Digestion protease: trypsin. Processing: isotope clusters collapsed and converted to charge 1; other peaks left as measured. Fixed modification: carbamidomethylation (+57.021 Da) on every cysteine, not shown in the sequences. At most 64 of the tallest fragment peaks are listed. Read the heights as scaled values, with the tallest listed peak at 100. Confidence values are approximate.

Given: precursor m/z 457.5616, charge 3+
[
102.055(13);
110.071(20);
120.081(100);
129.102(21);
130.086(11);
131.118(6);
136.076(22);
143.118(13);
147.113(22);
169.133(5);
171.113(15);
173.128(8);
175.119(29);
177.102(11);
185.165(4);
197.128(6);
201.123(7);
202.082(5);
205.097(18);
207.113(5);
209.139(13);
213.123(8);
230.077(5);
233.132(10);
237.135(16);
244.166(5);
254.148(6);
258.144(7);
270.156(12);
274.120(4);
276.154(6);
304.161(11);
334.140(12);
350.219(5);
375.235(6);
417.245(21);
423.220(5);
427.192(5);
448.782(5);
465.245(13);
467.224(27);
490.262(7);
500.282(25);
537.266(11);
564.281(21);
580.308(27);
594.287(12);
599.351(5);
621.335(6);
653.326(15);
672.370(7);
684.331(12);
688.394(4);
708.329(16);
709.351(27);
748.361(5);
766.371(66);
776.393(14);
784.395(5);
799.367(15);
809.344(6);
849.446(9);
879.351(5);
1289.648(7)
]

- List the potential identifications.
    HVIDENVM(ox)LER, almost certain, 99%

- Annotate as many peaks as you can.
  175.12: y1
304.16: y2
417.25: y3
564.28: y4
237.14: b2
350.22: b3
465.25: b4
594.29: b5
708.33: b6
500.28: y4-CH4SO
599.35: y5-CH4SO
209.14: a2
102.06: imm(E)
110.07: imm(H)

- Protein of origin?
  Protein FLX-like 3 (LOC104227208, A0A1U7WTZ6, Nicotiana sylvestris), residues 61 to 71 (not unique: other genes encoding it, 1).

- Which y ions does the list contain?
  y1, y2, y3 and y4.

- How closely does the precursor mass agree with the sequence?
  Calculated m/z 457.5626 implies an error of -2.2 ppm.